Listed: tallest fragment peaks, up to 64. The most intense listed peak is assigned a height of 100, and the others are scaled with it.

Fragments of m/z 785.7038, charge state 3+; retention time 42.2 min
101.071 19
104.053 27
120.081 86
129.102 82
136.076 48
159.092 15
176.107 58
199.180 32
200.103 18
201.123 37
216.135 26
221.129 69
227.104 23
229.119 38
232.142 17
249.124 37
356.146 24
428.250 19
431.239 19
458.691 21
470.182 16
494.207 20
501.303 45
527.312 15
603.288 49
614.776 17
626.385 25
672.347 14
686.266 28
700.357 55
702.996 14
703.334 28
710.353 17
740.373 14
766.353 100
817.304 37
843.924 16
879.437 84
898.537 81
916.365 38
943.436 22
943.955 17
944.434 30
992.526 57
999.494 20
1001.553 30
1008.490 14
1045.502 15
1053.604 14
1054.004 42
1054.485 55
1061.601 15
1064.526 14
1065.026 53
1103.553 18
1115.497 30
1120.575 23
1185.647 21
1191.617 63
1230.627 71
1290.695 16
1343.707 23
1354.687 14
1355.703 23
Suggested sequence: FTPEENSEMVAQLLYGDHFK
Probability correct: 90%
Also possible: n/a
Mods: none | Chemical formula: C106H155N25O34S | Monoisotopic mass: 2354.0889 Da | Precursor error: +0.3 ppm | Intensity explained: 46% | Bond coverage: 9 of 19 | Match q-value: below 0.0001 | Observed mass: 2354.090 Da | Order not fixed by the main ion series: F1-T2, P3-M9, G16-D17, H18-K20
Assigned peaks:
* 766.353 = y6
* 120.081 = immonium F
* 879.437 = y7
* 129.102 = y1-H2O
* 221.129 = a2
* 1191.617 = y10
* 992.526 = y8
* 603.288 = y5
* 136.076 = immonium Y
* 1054.004 = y18^2+
* 916.365 = b8-H2O
* 249.124 = b2
* 686.266 = int. PEENSE
* 703.334 = y18^3+ isotope
* 104.053 = immonium M
* 356.146 = int. PEE
* 1120.575 = y9
* 101.071 = immonium Q
* 431.239 = y3
* 1103.553 = y9-NH3
* 1290.695 = y11
* 702.996 = y18^3+

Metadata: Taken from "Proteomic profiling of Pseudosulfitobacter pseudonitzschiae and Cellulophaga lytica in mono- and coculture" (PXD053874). The study covers Cellulophaga lytica and Pseudosulfitobacter pseudonitzschiae. The sample: material: cells from agar colonies; medium: RMAR agar (1.2% agar). The protease used was trypsin. Fragmentation by HCD; spectra measured on Orbitrap Exploris 480.